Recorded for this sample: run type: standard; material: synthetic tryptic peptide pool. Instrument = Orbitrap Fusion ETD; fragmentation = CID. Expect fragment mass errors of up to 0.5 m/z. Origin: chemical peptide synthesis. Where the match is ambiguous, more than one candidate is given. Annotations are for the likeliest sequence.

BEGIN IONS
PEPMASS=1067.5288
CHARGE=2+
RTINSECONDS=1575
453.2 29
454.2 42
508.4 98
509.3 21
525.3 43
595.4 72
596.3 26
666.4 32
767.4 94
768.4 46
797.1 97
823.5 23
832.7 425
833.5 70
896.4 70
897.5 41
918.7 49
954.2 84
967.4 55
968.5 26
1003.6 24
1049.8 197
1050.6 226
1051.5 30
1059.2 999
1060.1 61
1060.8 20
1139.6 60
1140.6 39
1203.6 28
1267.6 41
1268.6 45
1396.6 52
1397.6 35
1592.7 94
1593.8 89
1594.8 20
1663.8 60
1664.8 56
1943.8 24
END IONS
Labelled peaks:
y4: 508.4
y5: 595.4
y6: 666.4
y7: 767.4
y8: 896.4
y12: 1267.6
y13: 1396.6
y15: 1592.7
y15 2+: 797.1
y16: 1663.8
y16 2+: 832.7
y18 2+: 918.7
y19 2+: 954.2
y20 2+: 1003.6
y10-H2O: 1050.6
y16-H2O 2+: 823.5
b5-H2O: 453.2
b5-NH3: 454.2
b6-NH3: 525.3
y4 M+1: 509.3
y5 M+1: 596.3
y7 M+1: 768.4
y8 M+1: 897.5
y13 M+1: 1397.6
y15 M+1: 1593.8
y16 M+1: 1664.8
Putative peptide: QVAGDAPVEQATAETASPVHR
How sure: 0.99
Also possible: none
PTMs: none; Mass error: -0.9 ppm; Intensity explained: 54%; Cleavages seen: 12 of 20; Measured neutral mass: 2133.043 Da; Order not fixed by the main ion series: G4-D5, P7-V8, Q10-A13, P18-R21